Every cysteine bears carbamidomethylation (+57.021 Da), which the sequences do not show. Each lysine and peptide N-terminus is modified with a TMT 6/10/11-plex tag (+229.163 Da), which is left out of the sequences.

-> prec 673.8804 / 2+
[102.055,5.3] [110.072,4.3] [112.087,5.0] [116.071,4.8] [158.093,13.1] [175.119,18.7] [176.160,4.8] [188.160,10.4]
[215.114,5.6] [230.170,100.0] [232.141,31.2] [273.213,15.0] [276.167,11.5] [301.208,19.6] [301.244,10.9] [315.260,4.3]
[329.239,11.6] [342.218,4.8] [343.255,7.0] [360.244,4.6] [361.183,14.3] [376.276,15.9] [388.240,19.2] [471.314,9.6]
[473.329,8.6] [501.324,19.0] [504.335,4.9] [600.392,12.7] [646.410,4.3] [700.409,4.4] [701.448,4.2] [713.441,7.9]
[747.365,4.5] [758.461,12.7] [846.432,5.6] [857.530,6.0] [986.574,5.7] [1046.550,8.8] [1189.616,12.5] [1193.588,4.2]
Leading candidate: ASIVTGVEEGR (prob. 0.99)
Chemical formula: C54[13C]4H100N15[15N]O20; Monoisotopic mass: 1345.7404 Da; Mass error: +4.3 ppm; Explained intensity: 70%; Backbone bonds with an ion: 9 of 10; Measured neutral mass: 1345.746 Da
Peak labels:
ion	m/z
y1	175.12
y2	232.14
y3	361.18
y7	747.37
y8	846.43
y10	1046.55
b1	301.21
b2	388.24
b3	501.32
b4	600.39
b6	758.46
b7	857.53
b8	986.57
y1-NH3	158.09
y2-NH3	215.11
a1	273.21
a2	360.24
a3	473.33
imm E	102.06
imm R-NH3	112.09
tag ion	230.17

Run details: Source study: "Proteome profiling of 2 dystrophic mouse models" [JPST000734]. The analysed material came from Mus musculus. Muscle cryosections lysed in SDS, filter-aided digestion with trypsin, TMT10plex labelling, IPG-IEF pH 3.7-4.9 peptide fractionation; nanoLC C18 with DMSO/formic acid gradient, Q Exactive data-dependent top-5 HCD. The sample: strain: C57BL/6 background; material: tibialis anterior muscle; health: mixed: healthy and Duchenne muscular dystrophy models; time: 16 weeks of age; multiplexed genotypes: wild type, mdx, mdx52 (3 mice each); fraction: IEF fraction 51. The protease used was trypsin. Setup: Q Exactive, HCD.